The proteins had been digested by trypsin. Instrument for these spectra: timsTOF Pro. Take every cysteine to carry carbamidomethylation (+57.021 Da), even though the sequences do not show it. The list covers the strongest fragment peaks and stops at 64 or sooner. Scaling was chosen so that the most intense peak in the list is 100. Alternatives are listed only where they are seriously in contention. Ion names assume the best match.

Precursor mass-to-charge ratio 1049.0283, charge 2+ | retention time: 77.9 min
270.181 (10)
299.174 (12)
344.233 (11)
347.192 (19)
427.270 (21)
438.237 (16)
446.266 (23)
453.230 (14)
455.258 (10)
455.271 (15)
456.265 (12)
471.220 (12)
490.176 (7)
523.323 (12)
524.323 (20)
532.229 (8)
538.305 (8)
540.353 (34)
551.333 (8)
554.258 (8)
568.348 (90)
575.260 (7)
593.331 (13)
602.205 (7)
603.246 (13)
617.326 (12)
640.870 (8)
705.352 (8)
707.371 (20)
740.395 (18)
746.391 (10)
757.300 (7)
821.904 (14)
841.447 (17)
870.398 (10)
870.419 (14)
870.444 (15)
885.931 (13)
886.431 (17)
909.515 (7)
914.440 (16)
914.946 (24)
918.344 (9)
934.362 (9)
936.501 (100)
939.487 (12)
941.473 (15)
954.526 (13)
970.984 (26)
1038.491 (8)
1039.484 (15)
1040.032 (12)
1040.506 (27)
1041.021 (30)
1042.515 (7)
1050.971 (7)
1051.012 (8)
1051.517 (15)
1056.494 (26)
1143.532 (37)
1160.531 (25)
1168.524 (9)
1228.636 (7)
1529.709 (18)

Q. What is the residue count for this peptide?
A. It contains 20 residues.

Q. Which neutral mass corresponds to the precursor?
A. Result 2096.042 Da; calc: (m/z − 1.00728) × 2.

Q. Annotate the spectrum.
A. 568.348 b6; 1143.532 y10; 540.353 a6; 1040.506 parent-NH3²⁺; 1056.494 y9; 970.984 y18²⁺; 914.946 y17²⁺ isotope; 446.266 y4; 427.270 a5; 707.371 y6; 347.192 y3; 740.395 b8; 1529.709 y14; 886.431 y16²⁺ isotope; 841.447 b9; 438.237 b5-NH3; 914.440 y17²⁺; 870.444 y7; 941.473 y8; 1039.484 y9-NH3; 821.904 y15²⁺; 885.931 y16²⁺; 593.331 y5; 954.526 b10; 1040.032 parent-H2O²⁺; 299.174 int. IGQ; 455.258 b5; 270.181 b3; 1038.491 y9-H2O

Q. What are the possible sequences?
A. {"GVIGQIGDTISN(+0.98)AYNFVAEK": "98%"}

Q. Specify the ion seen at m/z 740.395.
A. m/z 740.395 represents b8, namely the first 8 residues (GVIGQIGD), charge 1+.

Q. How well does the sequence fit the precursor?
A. Calc. m/z 1049.0286, error -0.3 ppm.

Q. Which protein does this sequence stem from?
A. Uncharacterized protein (EDS130_LOCUS9832, A0A814W8G8, Adineta ricciae), residues 73 to 92 (shared; other genes: 1).